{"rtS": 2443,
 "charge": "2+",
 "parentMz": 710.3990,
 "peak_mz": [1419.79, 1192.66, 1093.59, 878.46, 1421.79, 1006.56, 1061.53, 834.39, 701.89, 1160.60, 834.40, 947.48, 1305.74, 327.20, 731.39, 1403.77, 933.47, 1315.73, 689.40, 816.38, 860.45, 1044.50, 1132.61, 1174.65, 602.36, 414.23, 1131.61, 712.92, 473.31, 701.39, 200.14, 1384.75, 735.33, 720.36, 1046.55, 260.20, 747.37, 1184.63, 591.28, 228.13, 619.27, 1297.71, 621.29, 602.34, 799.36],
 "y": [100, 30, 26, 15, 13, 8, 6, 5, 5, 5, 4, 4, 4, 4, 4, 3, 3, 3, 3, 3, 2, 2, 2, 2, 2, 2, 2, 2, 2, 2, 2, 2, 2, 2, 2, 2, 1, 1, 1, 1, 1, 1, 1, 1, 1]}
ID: NIVSKFEENVLK (0.99)
PTMs: none; Molecular formula: C64H106N16O20; Calculated monoisotopic mass: 1418.7769 Da; Cleavages seen: 10 of 11; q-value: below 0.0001; Precursor neutral mass: 1418.783 Da; Residues the ladder does not order: L11-K12
Peak identities: 200.14 [a2], 228.13 [b2], 260.20 [y2], 327.20 [b3], 414.23 [b4], 473.31 [y4], 602.36 [y5], 689.40 [b6], 701.39 [p-18^2+], 701.89 [p-17^2+], 731.39 [y6], 860.45 [y7-18], 878.46 [y7], 947.48 [b8], 1006.56 [y8], 1044.50 [b9-17], 1061.53 [b9], 1093.59 [y9], 1160.60 [b10], 1174.65 [y10-18], 1192.66 [y10], 1305.74 [y11], 1419.79 [p]

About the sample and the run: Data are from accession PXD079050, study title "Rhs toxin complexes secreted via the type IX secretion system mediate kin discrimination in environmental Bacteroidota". In terms of species, the sample is from Chryseobacterium nematophagum. The study asks how Rhs toxin complexes (RtnA, RtnB, RtnC) of Chryseobacterium nematophagum are secreted and whether secretion depends on the type IX secretion system. Culture supernatant proteins (secretomes) from wild type and a T9SS mutant were compared by label-free proteomics, three replicates each. The sample: material: culture supernatant (secreted proteins); genotype: wild type; time: overnight culture; extract: TCA precipitation. For digestion, trypsin was used. Acquisition was done on timsTOF HT.